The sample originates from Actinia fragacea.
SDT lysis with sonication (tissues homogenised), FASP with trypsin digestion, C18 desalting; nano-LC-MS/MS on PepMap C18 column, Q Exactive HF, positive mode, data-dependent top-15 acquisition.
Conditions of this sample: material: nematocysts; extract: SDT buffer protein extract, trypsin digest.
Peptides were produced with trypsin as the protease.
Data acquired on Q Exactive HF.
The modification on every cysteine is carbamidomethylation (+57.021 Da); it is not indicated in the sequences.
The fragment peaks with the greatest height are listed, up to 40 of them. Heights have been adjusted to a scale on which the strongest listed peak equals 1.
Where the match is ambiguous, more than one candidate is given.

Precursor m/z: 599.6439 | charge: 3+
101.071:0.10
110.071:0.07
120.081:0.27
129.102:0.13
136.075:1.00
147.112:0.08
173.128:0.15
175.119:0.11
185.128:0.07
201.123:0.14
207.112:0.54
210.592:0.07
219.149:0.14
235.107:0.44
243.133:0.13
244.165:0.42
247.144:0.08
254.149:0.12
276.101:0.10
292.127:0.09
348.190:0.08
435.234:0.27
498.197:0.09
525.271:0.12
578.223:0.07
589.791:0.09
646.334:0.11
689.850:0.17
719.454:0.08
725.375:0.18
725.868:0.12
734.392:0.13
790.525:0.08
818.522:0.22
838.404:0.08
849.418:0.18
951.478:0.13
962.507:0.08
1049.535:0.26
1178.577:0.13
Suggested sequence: AYIASLESLDNGKPYR
Reliability: confident
Molecular formula: C80H125N21O26
Calculated mass: 1795.9105 Da
Mass error: -0.3 ppm
Explained intensity: 63%
Bond coverage: 11 of 15
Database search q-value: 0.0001
Source protein: Aldehyde dehydrogenase, mitochondrial-like (LOC116289167, A0A6P8H691)
Residues the ladder does not order: A1-Y2, N11-K13, P14-Y15
Fragment matches: Imm-Y (136.075) | SL-28 internal (173.128) | y1 (175.119) | IA internal (185.128) | SL internal (201.123) | a2 (207.112) | b2 (235.107) | LE internal (243.133) | b3 (348.190) | y3 (435.234) | y9^2+ (525.271) | y10^2+ (589.791) | y11^2+ (646.334) | y12^2+ (689.850) | y13^2+ (725.375) | y6 (734.392) | y7 (849.418) | y8 (962.507) | y9 (1049.535) | y10 (1178.577)